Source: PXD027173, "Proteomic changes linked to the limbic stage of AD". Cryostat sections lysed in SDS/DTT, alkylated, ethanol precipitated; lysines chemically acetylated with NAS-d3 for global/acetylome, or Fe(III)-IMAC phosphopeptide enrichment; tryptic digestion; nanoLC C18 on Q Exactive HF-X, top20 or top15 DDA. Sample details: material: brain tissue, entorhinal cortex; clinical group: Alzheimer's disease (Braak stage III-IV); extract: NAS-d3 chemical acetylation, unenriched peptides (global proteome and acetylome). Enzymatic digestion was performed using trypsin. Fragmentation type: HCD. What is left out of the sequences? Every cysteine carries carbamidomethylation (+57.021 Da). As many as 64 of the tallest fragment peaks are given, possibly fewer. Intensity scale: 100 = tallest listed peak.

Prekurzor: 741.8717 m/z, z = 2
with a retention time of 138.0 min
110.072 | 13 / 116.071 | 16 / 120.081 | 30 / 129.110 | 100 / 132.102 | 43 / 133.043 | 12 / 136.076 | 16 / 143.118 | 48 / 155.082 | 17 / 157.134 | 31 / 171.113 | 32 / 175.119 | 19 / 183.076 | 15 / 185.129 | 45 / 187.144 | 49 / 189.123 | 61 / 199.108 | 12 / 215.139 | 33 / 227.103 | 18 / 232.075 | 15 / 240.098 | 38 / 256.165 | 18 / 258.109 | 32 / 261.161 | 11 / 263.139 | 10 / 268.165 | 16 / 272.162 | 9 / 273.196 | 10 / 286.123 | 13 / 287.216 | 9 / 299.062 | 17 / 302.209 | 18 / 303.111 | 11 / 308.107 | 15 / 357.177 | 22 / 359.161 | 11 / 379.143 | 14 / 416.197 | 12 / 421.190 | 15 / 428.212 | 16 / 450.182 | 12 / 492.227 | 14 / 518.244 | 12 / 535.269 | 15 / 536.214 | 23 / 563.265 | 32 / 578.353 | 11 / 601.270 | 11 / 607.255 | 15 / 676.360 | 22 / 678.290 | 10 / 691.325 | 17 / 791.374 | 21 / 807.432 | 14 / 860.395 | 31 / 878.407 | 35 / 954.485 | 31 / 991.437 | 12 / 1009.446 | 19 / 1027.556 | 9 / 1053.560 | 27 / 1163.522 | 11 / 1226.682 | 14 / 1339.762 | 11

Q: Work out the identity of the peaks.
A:
y1: 132.10
y2: 189.12
y3: 302.21
b2: 185.13
b3: 256.17
b4: 416.20
b5: 563.27
b7: 791.37
b8: 878.41
b9: 1009.45
y2-18: 171.11
b8-18: 860.40
b9-18: 991.44
b11-18: 1163.52
a2: 157.13
a5: 535.27
int(TLG): 272.16
int(AAC): 303.11
int(ACF): 379.14
int(CFL): 421.19
int(AACF): 450.18
int(ACFL): 492.23
int(CFLD): 536.21
imm. F: 120.08
imm. C(cam): 133.04

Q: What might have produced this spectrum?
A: LAACFLDSMATLGL, high, 99%

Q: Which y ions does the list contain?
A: y1, y2 and y3.

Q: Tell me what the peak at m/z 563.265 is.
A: The signal at m/z 563.265 is annotated b5: the first 5 residues (LAACF), charge 1+.

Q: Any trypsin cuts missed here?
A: Missed sites: 0.